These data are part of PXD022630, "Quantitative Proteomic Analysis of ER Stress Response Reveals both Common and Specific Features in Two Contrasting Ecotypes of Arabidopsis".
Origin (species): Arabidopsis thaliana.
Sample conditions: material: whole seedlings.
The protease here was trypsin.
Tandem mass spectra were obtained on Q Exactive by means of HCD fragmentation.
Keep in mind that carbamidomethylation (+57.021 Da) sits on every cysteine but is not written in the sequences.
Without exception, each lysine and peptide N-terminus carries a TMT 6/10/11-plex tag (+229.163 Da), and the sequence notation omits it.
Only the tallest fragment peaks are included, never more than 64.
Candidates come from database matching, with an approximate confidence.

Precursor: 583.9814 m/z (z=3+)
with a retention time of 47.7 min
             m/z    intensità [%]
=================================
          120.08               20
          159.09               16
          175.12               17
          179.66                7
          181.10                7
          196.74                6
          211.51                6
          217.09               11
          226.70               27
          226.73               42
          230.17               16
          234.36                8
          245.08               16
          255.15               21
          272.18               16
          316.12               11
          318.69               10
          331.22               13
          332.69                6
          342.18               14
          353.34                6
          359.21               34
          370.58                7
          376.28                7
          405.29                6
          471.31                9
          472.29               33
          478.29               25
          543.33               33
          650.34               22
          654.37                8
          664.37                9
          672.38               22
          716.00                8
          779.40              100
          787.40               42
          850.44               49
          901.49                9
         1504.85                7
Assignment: TFWDALDEAISPR
Confidence in the match: high, 99%
Other possibilities: none found
Molecular formula: C77[13C]4H121N18[15N]O24; Monoisotopic mass: 1748.8936 Da; Bond coverage: 12 of 12; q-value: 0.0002; Observed mass: 1748.922 Da
Assigned peaks:
175.12	y1
272.18	y2
359.21	y3
472.29	y4
543.33	y5
672.38	y6
787.40	y7
331.22	b1
478.29	b2
664.37	b3
779.40	b4
850.44	b5
255.15	y2-NH3
342.18	y3-NH3
654.37	y6-H2O
217.09	internal DE-CO
245.08	internal DE
316.12	internal DEA
120.08	immonium F
159.09	immonium W
230.17	whole tag